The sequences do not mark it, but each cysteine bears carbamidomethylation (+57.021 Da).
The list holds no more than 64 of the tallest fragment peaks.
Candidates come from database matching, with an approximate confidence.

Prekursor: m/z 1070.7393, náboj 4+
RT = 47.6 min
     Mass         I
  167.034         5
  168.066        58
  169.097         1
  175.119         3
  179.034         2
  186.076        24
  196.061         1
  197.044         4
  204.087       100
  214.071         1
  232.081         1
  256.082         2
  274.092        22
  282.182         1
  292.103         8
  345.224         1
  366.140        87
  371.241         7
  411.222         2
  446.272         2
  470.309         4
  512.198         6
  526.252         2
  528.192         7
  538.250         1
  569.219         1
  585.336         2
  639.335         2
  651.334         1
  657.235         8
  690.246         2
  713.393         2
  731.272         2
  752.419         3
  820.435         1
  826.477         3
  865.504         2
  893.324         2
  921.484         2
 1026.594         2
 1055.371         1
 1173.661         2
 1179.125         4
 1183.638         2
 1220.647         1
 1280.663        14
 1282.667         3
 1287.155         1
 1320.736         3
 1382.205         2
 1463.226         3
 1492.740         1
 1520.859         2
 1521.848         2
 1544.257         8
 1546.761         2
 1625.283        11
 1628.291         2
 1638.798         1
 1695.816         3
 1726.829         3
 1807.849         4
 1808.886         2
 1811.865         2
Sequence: unassigned

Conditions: Conditions of this sample: material: plasma. For digestion, trypsin was used. Fragmentation mode: HCD.